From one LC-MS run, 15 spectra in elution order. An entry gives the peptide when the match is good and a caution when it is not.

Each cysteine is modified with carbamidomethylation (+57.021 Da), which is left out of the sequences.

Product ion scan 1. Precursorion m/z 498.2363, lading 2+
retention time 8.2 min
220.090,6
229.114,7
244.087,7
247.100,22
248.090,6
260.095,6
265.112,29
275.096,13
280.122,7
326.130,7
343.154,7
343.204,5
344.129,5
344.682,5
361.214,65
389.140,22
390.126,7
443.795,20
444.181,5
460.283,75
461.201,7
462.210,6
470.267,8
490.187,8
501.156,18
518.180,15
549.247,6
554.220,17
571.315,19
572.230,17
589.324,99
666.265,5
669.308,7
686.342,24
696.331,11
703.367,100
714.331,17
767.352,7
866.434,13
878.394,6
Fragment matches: {"EV internal": 229.114, "a2": 265.112, "b2-H2O": 275.096, "y3-H2O": 343.204, "y3": 361.214, "b3-H2O": 389.140, "b3-NH3": 390.126, "y4": 460.283, "b4-H2O": 518.180, "y5-H2O": 571.315, "y5": 589.324, "y6-NH3": 686.342, "y6": 703.367, "y7": 866.434}
Suggested sequence: EYNEVVSR
How sure: near certain, 98%
Error: -14.0 ppm
Order not fixed by the main ion series: V6-R8

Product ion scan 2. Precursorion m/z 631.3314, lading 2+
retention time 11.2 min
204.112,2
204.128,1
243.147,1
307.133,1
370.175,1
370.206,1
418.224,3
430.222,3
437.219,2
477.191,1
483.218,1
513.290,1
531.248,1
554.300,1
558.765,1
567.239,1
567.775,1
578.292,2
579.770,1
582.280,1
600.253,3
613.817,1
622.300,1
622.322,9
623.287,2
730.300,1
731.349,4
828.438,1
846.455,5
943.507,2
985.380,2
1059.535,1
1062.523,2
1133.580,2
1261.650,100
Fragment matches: none
Suggested sequence: not identified

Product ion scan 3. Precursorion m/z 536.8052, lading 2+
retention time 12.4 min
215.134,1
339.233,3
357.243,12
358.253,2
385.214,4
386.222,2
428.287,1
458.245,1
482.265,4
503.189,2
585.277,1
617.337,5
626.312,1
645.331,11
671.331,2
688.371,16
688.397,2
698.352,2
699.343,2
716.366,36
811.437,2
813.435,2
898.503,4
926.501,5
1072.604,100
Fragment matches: {"y3": 357.243, "b3": 385.214, "y4": 428.287, "b4": 482.265, "a5": 617.337, "b5": 645.331, "a6": 688.371, "y6": 688.397, "b6-H2O": 698.352, "b6-NH3": 699.343, "b6": 716.366, "b7": 813.435, "y8-H2O": 898.503, "b8": 926.501, "precursor": 1072.604}
Suggested sequence: RVEPYAPLK
How sure: very likely, 95%
Error: -11.0 ppm
Order not fixed by the main ion series: R1-E3

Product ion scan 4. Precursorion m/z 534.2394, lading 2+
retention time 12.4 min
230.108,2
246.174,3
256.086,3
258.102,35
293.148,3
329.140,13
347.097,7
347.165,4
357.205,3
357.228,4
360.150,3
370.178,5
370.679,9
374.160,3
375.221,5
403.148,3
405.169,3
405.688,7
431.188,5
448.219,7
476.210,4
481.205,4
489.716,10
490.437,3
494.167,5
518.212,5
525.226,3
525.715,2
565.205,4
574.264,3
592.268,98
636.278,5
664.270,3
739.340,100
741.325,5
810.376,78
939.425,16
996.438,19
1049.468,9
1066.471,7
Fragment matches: none
Suggested sequence: no reliable match

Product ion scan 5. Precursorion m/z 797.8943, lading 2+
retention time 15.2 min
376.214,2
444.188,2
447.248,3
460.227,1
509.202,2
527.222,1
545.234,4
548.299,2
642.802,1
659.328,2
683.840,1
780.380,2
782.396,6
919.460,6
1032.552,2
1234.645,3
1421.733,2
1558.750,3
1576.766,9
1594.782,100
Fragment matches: none
Suggested sequence: not identified

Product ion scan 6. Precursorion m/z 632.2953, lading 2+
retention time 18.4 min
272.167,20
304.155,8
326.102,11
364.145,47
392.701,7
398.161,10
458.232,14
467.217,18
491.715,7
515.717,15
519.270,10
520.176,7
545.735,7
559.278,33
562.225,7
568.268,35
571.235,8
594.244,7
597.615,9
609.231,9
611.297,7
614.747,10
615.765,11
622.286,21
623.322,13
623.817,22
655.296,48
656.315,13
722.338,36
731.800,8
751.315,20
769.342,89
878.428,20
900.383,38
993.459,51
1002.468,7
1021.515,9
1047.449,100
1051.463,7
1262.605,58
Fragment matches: {"y2": 272.167, "y4": 458.232, "y5": 559.278, "y6": 722.338, "y8": 878.428, "y9": 993.459}
Suggested sequence: NGVDGVYTADPR
How sure: very likely, 95%
Error: -10.3 ppm
Order not fixed by the main ion series: N1-V3, G5-V6, A9-D10, P11-R12

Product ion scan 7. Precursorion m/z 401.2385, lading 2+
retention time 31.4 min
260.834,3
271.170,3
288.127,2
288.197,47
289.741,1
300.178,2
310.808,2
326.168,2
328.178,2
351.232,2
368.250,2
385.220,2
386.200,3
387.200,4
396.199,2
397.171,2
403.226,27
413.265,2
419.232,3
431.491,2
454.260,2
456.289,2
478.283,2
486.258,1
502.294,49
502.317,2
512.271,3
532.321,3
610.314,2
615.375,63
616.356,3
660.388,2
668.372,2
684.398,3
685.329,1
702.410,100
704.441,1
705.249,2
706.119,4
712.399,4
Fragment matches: {"y2-NH3": 271.170, "y2": 288.197, "y3-H2O": 385.220, "y3-NH3": 386.200, "y3": 403.226, "y4": 502.294, "y5": 615.375, "y6-H2O": 684.398, "y6": 702.410}
Suggested sequence: VSIVDLR
How sure: toss-up, 45%
Other contenders: VSLVDLR (toss-up, 45%)
The I/L forms fit the peaks equally well.

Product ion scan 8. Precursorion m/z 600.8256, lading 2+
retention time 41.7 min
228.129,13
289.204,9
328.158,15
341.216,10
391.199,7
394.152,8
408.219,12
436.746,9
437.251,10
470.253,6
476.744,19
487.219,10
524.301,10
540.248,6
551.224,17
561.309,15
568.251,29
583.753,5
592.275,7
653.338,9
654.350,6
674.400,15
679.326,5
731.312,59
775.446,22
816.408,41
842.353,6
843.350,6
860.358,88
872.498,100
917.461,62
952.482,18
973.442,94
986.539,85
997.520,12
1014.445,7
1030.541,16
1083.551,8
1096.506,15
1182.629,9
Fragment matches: {"y4": 524.301, "y5": 653.338, "y6": 816.408, "y7": 917.461, "y8": 1030.541, "y9-H2O": 1083.551}
Suggested sequence: VAITYETLYK
How sure: very likely, 95%
Error: -5.9 ppm
Order not fixed by the main ion series: V1-A2, T7-K10

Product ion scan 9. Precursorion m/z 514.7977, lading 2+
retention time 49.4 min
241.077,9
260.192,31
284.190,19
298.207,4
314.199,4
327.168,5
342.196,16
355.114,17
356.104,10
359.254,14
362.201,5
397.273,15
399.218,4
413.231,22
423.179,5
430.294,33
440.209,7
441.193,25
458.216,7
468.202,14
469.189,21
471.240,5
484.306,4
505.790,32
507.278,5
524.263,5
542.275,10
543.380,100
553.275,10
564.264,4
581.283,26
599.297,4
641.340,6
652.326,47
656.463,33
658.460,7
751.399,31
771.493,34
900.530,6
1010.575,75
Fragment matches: {"b2-NH3": 241.077, "ILA internal": 298.207, "DLI internal": 342.196, "b3-NH3": 356.104, "y4": 430.294, "b4-H2O": 468.202, "b4-NH3": 469.189, "precursor-H2O++": 505.790, "y5": 543.380, "b5-H2O": 581.283, "b5": 599.297, "y6": 656.463, "y7": 771.493}
Suggested sequence: EQDLILAVK
How sure: very likely, 90%
Error: -10.2 ppm
Order not fixed by the main ion series: E1-Q2, L6-K9

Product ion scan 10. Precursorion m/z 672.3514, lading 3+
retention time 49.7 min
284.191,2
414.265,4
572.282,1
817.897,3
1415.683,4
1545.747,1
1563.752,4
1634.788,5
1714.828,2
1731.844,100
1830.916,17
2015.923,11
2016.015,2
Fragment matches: none
Suggested sequence: none found

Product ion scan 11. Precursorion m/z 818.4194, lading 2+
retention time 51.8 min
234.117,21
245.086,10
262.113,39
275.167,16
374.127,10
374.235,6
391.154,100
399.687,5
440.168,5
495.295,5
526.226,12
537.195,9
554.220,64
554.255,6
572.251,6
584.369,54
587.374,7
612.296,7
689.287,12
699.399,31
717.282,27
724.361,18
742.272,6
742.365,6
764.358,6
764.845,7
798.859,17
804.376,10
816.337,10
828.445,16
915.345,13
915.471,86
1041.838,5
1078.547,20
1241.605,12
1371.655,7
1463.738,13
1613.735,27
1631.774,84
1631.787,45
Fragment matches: none
Suggested sequence: unassigned

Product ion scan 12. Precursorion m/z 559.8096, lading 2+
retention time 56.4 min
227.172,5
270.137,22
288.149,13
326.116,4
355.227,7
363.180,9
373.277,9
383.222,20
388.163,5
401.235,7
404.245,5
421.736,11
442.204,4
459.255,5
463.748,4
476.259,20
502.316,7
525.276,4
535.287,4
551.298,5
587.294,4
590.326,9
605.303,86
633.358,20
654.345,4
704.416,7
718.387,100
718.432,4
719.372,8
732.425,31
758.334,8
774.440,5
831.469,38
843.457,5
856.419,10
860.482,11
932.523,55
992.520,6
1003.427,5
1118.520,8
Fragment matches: {"II internal": 227.172, "b3": 288.149, "y3": 363.180, "b4-H2O": 383.222, "b4": 401.235, "y4": 476.259, "precursor-NH3++": 551.298, "y5-H2O": 587.294, "y5": 605.303, "y6": 718.387, "y7": 831.469, "y8": 932.523}
Suggested sequence: SVTIIEIMGR
How sure: likely, 80%
Other contenders: SVTILEIMGR (long shot, 15%)
The I/L forms fit the peaks equally well.

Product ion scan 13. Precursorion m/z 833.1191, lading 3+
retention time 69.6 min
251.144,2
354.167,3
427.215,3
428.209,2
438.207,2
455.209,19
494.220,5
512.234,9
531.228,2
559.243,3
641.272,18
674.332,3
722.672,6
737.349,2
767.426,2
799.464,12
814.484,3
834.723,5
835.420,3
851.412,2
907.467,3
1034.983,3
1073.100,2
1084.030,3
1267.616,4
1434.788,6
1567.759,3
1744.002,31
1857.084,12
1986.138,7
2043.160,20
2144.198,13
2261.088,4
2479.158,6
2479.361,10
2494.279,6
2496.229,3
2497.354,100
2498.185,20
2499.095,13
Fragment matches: none
Suggested sequence: not identified

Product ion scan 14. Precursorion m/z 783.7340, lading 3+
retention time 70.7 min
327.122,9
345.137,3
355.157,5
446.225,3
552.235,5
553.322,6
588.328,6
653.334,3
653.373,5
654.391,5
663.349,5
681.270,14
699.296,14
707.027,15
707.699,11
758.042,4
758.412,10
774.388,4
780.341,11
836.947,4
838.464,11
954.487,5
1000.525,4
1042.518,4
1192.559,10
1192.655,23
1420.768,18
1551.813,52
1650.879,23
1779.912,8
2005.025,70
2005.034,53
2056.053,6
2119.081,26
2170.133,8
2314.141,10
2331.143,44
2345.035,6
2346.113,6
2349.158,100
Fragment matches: none
Suggested sequence: unknown

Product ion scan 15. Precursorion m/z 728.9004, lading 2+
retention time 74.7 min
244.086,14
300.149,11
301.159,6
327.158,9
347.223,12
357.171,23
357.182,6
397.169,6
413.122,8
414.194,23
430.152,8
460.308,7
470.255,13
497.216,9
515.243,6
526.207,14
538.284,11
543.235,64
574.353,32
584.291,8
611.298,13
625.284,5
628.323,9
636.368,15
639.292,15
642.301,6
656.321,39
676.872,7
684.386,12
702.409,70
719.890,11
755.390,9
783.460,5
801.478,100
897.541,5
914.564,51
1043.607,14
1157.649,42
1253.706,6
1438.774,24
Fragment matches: none
Suggested sequence: none found

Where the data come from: Digestion of the proteins employed trypsin.